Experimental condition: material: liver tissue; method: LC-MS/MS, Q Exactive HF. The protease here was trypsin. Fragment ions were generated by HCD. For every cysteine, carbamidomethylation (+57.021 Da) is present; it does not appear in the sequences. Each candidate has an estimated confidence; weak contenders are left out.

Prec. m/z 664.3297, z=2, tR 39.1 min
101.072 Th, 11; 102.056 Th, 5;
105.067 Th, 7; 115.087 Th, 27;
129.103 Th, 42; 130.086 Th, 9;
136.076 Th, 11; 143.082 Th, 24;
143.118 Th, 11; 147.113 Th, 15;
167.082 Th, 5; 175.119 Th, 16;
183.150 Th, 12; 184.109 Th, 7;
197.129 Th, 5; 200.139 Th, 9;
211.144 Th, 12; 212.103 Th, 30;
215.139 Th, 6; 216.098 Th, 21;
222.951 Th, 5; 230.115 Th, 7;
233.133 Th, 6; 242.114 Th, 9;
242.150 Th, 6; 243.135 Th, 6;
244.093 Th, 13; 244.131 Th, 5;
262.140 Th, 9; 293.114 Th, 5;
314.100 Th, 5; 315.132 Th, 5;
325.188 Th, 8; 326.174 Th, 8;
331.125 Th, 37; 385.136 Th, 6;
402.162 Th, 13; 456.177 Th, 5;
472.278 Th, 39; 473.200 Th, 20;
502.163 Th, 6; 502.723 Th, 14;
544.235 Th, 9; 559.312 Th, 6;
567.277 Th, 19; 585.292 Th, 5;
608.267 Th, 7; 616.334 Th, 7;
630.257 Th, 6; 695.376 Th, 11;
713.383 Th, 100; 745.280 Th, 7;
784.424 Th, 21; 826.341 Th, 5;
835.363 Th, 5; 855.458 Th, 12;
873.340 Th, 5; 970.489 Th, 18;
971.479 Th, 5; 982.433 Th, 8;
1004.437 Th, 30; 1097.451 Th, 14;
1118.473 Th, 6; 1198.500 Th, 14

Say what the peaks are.
y1 (147.113), y2 (262.140), y4 (472.278), y5 (559.312), y6 (616.334), y7 (713.383), y8 (784.424), y9 (855.458), y10 (970.489), b1 (143.082), b2 (230.115), b4 (473.200), b5 (544.235), y1-H2O (129.103), y1-NH3 (130.086), y2-H2O (244.131), y7-H2O (695.376), b2-H2O (212.103), b4-NH3 (456.177), a1 (115.087), internal-PL-CO (183.150), internal-PL (211.144), internal-SQ (216.098), internal-PGS (242.114), internal-QD (244.093), internal-QDA (315.132), internal-PLD (326.174), internal-SQD (331.125), internal-SQDA (402.162), internal-PGSPLD (567.277), imm(Q) (101.072)

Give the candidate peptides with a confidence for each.
(carb)-VSQDAAPGSPLDK
Reliability: 0.99

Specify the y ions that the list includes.
y1, y2, y4, y5, y6, y7, y8, y9 and y10.

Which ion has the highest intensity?
The peak at m/z 713.383 comes from y7, that is, the last 7 residues (PGSPLDK), charge 1+.